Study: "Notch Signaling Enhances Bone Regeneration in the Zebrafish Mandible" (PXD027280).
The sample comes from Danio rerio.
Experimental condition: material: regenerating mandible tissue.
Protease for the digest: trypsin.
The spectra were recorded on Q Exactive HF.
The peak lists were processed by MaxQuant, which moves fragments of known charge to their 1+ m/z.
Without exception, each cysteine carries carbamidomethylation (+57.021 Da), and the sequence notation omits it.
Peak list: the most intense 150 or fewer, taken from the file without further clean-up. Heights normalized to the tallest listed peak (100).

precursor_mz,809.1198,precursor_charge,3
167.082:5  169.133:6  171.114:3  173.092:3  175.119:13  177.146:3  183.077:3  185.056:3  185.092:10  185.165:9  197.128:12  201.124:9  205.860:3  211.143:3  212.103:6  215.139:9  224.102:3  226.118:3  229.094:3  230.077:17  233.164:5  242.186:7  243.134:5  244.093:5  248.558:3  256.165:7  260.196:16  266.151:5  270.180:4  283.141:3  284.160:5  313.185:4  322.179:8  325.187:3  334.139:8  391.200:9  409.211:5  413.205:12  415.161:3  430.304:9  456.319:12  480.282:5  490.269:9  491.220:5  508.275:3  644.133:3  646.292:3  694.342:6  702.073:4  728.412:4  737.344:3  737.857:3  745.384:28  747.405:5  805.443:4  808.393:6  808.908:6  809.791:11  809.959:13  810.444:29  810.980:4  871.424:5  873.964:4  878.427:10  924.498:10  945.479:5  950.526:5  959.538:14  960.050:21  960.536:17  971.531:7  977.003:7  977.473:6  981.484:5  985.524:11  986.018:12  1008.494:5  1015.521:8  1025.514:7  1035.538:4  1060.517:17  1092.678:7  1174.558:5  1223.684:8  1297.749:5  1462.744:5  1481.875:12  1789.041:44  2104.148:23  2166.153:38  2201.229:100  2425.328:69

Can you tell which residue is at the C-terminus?
The residue is lysine (K).

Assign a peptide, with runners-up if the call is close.
1. (-17.03)-QLPSVEGLHAIVVTDRDGVPVIK (prob. 99%)

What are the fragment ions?
y2 at 260.196, y4 at 456.319, y12 at 1297.749, y14 at 1481.875, y17 at 1789.041, y18++ at 959.538, y20 at 2104.148, y21 at 2201.229, b3 at 322.179, b4 at 409.211, b5 at 508.275, b7 at 694.342, b10 at 1015.521, b19++ at 985.524, b21 at 2166.153, y2-H2O at 242.186, y18-H2O++ at 950.526, b4-H2O at 391.200, b5-H2O at 490.269, b19-NH3++ at 977.003, a2 at 197.128, a5 at 480.282, int(PS-H2O) at 167.082, int(GL) at 171.114, int(PS) at 185.092, int(VT) at 201.124, int(LP) at 211.143, int(PSV-H2O) at 266.151, int(PSV) at 284.160, int(PSVE) at 413.205, b19++ 13C at 986.018

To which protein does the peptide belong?
Ragulator complex protein LAMTOR3 (lamtor3, B8JJN5), residues 26 to 48.

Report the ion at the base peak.
It is y21 at m/z 2201.229: the last 21 residues (PSVEGLHAIVVTDRDGVPVIK), charge 1+.